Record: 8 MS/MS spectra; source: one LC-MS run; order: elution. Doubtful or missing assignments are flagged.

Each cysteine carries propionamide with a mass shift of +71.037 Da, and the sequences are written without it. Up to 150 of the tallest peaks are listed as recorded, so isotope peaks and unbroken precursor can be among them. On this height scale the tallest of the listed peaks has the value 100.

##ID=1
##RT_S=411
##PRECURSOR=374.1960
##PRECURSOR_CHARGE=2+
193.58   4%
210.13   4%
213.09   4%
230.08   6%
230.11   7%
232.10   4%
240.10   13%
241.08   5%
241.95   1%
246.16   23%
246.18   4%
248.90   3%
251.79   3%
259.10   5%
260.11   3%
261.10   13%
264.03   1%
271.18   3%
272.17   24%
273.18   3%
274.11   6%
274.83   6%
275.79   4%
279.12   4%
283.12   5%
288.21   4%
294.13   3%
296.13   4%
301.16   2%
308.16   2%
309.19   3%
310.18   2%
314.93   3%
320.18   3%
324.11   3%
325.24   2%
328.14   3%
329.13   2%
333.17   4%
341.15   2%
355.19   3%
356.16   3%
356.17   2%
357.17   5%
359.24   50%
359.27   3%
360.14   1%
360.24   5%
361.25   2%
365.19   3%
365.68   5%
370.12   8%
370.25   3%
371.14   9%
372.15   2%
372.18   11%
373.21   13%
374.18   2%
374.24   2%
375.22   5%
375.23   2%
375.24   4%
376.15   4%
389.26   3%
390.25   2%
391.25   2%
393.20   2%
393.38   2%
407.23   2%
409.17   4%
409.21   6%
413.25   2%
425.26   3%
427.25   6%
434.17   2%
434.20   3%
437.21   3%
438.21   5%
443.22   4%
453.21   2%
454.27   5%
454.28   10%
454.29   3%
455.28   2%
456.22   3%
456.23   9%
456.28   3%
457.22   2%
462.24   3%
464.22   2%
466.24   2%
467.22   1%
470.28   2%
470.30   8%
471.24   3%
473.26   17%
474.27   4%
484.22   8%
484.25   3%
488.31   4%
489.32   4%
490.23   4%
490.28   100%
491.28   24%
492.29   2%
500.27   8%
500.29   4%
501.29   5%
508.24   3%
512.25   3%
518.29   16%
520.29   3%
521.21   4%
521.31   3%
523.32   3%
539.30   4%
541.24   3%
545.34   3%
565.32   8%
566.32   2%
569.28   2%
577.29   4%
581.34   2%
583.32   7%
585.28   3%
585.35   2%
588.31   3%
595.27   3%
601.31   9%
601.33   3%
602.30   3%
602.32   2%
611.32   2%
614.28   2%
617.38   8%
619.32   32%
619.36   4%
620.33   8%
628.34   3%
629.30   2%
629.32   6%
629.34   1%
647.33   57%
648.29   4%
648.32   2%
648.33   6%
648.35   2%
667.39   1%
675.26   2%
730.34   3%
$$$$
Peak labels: no ion series assigned
Best match: not identified

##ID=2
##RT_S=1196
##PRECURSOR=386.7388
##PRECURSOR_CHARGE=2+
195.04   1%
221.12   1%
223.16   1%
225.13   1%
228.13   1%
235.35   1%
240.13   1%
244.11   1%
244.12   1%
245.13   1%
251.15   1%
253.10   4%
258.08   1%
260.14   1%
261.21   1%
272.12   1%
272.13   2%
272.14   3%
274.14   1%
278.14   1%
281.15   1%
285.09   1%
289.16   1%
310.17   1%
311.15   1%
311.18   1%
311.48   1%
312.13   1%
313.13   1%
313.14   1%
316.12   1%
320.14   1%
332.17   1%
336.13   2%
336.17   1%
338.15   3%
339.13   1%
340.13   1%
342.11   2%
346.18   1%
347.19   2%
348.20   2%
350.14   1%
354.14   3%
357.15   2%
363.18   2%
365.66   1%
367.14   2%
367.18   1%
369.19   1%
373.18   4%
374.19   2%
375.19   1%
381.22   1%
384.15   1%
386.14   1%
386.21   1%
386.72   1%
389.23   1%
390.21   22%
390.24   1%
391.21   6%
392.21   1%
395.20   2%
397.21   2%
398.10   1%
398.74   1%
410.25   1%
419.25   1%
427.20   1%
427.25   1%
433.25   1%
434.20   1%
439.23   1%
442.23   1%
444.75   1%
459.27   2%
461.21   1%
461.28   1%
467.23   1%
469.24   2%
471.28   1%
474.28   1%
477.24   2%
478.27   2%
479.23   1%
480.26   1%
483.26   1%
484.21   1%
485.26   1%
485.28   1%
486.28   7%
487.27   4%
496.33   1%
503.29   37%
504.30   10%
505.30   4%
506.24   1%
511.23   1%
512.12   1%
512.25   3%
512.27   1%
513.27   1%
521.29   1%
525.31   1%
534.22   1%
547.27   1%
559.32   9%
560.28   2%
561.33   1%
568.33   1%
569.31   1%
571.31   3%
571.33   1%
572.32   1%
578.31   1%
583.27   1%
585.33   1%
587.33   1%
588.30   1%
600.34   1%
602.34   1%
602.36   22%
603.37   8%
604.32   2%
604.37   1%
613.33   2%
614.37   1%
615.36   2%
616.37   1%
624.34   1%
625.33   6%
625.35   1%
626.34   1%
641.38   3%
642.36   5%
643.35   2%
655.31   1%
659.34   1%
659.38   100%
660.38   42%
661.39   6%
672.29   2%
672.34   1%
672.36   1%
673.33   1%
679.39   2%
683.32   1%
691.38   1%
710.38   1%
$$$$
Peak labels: 289.16 is y2, 390.21 is y3, 503.29 is y4, 602.36 is y5, 659.38 is y6, 272.13 is y2-NH3, 373.18 is y3-NH3, 485.28 is y4-H2O, 585.33 is y5-NH3, 641.38 is y6-H2O, 642.36 is y6-NH3, 374.19 is y3-NH3+i, 391.21 is y3+i, 392.21 is y3+2i, 504.30 is y4+i, 505.30 is y4+2i, 603.37 is y5+i, 604.37 is y5+2i, 660.38 is y6+i, 661.39 is y6+2i
Best match: IGVITNR, 0.95
Mass error: +3.6 ppm | Share of listed intensity explained: 60% | Backbone bonds with an ion: 5 of 6

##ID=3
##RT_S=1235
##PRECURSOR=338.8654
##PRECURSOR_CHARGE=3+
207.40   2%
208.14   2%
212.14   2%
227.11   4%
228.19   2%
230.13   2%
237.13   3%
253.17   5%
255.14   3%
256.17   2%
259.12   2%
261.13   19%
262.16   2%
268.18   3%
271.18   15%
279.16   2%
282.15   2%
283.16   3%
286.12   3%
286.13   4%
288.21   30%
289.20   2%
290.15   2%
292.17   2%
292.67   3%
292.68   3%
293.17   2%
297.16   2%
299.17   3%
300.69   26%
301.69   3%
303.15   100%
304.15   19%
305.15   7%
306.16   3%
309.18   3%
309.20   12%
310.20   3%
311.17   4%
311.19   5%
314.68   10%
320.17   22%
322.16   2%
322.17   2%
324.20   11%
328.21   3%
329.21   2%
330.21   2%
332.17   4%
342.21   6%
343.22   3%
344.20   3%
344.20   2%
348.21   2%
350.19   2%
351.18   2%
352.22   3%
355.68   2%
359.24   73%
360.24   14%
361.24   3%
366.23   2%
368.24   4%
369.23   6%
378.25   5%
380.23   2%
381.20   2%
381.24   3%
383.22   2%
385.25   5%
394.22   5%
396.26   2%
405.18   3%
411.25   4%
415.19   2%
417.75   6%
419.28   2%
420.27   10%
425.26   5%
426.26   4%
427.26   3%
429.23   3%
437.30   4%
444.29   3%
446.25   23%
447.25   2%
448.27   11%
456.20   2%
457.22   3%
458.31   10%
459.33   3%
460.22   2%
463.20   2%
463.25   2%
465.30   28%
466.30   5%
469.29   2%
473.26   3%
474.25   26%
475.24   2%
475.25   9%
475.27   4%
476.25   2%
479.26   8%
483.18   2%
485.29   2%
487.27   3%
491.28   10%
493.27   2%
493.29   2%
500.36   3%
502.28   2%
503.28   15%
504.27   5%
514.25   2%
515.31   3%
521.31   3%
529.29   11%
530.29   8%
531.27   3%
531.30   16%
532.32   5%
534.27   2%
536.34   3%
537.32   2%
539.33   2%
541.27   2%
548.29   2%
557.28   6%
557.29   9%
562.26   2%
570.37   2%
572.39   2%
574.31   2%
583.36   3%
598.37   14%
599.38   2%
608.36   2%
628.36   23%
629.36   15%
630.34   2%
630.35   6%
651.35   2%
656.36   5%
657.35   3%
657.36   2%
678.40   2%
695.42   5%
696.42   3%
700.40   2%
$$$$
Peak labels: no ion series assigned
Best match: no peptide assigned

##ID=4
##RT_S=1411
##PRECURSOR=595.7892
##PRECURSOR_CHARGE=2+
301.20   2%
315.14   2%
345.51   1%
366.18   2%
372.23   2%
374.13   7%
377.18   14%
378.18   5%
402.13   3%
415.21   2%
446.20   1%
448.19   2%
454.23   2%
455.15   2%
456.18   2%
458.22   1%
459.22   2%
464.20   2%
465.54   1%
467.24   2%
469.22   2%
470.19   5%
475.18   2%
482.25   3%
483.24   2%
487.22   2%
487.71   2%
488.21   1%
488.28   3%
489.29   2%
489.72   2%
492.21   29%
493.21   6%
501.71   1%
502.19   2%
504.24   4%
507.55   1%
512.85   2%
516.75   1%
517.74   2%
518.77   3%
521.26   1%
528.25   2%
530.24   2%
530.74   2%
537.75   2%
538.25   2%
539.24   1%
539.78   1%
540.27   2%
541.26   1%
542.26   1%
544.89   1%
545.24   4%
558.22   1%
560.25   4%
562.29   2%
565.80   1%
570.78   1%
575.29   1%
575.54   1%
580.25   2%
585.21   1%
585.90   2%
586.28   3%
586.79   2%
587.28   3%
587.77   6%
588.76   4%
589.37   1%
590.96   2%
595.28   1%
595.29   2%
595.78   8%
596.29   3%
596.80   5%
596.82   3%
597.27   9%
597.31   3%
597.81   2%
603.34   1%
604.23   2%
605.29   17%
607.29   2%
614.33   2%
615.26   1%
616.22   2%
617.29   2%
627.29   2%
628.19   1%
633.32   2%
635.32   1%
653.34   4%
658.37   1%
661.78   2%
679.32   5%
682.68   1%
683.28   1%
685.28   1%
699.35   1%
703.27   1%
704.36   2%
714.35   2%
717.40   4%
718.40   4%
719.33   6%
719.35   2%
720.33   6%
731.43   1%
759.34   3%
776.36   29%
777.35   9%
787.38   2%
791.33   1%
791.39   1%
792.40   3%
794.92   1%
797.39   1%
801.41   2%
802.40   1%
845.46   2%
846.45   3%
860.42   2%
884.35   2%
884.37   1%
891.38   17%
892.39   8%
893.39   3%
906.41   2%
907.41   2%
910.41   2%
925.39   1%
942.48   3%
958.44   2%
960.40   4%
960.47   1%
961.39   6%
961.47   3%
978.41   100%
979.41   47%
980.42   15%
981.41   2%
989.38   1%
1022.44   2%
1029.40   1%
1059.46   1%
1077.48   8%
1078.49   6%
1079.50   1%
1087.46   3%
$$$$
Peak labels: no ion series assigned
Best match: unknown

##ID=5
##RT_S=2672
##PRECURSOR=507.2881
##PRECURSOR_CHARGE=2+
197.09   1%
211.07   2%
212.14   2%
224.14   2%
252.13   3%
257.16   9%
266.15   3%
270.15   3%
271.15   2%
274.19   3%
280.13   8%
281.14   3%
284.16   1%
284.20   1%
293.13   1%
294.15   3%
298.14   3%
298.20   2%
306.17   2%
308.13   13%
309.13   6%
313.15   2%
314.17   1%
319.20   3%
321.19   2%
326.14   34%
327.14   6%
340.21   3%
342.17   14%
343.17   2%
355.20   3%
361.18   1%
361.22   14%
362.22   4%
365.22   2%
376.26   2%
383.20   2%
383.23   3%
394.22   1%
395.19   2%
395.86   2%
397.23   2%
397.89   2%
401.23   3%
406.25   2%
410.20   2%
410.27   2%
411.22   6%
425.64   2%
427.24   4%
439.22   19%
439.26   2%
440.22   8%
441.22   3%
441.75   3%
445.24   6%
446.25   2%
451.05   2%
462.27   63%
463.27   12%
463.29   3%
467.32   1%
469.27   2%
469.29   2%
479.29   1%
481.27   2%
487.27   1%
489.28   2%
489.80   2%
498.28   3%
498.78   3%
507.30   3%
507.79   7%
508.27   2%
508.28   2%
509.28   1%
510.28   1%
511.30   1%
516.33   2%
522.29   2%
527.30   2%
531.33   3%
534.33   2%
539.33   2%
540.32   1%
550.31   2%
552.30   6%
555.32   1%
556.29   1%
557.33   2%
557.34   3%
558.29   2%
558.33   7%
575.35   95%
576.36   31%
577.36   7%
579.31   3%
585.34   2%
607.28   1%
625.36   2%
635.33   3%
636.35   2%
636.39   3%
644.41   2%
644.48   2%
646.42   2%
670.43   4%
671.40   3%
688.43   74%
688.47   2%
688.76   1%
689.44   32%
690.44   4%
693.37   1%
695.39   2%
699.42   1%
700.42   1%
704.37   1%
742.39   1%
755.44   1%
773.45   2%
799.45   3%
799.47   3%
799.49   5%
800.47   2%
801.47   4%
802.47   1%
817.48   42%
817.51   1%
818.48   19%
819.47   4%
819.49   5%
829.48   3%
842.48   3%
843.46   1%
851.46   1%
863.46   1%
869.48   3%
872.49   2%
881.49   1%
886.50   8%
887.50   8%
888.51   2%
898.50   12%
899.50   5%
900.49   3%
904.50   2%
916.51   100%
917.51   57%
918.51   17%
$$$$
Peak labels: no ion series assigned
Best match: no confident match

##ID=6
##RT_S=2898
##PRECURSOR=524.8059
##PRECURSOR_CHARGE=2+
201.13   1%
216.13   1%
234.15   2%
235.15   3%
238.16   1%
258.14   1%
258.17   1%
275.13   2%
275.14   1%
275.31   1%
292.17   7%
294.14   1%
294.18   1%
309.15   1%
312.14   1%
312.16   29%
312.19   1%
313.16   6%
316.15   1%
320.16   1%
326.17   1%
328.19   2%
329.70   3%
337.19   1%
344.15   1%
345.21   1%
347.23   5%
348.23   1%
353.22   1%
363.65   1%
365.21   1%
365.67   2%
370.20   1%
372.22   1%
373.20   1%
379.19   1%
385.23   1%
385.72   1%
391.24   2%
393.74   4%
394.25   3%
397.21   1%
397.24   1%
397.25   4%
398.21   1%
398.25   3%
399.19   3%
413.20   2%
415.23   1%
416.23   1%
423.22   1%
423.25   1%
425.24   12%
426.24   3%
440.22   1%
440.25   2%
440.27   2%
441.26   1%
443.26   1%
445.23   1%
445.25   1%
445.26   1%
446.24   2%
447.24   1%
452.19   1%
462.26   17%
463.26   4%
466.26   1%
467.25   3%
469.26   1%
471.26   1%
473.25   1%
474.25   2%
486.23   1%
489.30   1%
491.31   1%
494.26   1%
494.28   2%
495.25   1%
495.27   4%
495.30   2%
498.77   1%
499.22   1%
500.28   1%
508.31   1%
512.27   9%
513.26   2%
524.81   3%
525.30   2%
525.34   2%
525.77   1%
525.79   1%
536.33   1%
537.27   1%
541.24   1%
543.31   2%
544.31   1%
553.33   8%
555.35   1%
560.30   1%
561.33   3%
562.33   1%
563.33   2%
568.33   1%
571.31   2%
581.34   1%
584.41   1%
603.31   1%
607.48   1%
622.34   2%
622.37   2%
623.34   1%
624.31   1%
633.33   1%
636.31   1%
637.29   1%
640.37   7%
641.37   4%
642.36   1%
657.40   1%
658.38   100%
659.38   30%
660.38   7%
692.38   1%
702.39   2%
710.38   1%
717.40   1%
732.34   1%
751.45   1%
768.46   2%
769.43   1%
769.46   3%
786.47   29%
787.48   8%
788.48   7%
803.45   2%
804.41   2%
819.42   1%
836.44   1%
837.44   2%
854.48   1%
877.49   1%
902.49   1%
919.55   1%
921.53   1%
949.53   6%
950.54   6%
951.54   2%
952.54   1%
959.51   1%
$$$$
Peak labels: no ion series assigned
Best match: unknown

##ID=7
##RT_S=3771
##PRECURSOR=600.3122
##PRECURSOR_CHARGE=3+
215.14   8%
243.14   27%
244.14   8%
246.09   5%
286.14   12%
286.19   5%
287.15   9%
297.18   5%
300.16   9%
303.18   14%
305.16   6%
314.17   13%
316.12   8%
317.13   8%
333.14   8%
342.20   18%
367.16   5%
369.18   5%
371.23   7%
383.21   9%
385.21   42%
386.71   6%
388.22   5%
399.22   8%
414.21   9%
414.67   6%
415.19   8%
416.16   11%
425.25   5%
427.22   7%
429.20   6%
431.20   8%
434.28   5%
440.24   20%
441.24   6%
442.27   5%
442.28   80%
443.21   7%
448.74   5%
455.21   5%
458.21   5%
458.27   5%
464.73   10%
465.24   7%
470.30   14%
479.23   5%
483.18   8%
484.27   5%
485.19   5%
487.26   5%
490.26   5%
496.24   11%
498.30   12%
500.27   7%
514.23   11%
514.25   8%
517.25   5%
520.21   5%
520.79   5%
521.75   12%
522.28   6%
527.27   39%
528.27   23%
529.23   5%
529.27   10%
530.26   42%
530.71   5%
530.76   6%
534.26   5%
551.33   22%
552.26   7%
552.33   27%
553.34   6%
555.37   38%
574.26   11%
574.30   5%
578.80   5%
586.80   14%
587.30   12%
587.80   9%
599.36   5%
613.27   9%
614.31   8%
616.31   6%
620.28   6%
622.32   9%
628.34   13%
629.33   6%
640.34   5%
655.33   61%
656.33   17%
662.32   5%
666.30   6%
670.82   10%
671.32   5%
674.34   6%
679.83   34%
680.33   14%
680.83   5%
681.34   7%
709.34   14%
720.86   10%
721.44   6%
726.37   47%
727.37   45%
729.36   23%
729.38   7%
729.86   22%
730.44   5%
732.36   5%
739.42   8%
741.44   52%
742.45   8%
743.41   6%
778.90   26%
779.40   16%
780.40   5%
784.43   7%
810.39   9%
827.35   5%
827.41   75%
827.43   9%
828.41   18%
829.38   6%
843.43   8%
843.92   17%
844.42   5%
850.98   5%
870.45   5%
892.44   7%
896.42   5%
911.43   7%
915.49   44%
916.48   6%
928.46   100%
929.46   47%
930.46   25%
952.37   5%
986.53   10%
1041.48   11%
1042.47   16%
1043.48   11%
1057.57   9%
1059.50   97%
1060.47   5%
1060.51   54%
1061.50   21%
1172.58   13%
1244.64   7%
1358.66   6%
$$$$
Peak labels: 442.28 is y4, 555.37 is y5, 741.44 is y6, 371.23 is y6^2, 915.49 is y7, 986.53 is y8, 1057.57 is y9, 243.14 is b2, 314.17 is b3, 425.25 is y4-NH3, 1041.48 is b10-NH3, 670.82 is b12-NH3^2, 215.14 is a2, 317.13 is internal AAC, 671.32 is b12-NH3^2+i
Best match: ELAQRGSAACWLPLGR, 0.90
Mass error: -8.9 ppm | Share of listed intensity explained: 16% | Backbone bonds with an ion: 8 of 15

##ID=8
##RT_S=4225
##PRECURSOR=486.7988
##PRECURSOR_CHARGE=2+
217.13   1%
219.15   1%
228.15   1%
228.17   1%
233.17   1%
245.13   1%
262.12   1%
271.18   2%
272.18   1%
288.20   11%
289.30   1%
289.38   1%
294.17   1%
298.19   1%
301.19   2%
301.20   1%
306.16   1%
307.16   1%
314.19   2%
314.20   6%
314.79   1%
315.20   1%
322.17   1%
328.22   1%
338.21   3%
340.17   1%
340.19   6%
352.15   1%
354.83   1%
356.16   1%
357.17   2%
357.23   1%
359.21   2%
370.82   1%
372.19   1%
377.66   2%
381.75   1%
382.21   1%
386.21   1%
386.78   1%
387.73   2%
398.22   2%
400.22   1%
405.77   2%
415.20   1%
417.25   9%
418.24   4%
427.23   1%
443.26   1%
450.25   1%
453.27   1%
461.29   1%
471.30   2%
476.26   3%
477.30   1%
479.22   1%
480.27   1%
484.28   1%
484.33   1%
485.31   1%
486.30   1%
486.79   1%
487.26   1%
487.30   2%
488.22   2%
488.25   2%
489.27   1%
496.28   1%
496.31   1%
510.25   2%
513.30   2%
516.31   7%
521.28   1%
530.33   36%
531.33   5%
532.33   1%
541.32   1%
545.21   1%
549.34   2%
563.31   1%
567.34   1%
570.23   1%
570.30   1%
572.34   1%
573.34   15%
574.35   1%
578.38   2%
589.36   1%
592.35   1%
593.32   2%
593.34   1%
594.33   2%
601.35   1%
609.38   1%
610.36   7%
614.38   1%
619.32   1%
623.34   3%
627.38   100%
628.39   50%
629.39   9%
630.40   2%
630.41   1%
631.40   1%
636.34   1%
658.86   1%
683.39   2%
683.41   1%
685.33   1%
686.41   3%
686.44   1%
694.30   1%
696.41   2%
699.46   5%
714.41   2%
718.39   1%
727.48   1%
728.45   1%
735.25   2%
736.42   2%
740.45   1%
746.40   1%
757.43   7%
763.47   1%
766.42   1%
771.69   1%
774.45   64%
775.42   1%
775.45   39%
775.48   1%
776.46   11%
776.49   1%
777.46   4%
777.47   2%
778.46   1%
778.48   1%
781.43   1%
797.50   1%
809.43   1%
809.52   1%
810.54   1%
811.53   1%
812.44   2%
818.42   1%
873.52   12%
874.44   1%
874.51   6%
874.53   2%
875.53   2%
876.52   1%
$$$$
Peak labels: 288.20 is y2, 417.25 is y3, 530.33 is y4, 627.38 is y5, 314.20 is y5^2, 774.45 is y6, 387.73 is y6^2, 873.52 is y7, 400.22 is y3-NH3, 513.30 is y4-NH3, 609.38 is y5-H2O, 610.36 is y5-NH3, 757.43 is y6-NH3, 217.13 is internal FP-CO, 245.13 is internal FP, 453.27 is internal PLEL, 487.26 is internal FPLE, 531.33 is y4+i, 532.33 is y4+2i, 628.39 is y5+i, 629.39 is y5+2i, 630.40 is y5+3i, 775.45 is y6+i, 776.46 is y6+2i
Best match: VVFPLELR, 0.95
Mass error: +2.7 ppm | Share of listed intensity explained: 66% | Backbone bonds with an ion: 6 of 7

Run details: Organism of origin: Homo sapiens. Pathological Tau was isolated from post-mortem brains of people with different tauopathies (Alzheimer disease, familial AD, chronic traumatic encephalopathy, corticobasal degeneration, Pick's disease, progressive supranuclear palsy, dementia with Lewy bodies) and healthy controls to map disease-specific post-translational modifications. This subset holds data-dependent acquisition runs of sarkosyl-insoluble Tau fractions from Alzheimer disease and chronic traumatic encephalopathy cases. Recorded for this sample: material: cerebral cortex; clinical group: chronic traumatic encephalopathy; extract: sarkosyl-insoluble fraction. Proteins were subjected to digestion with trypsin. Mass spectrometer used: timsTOF Pro.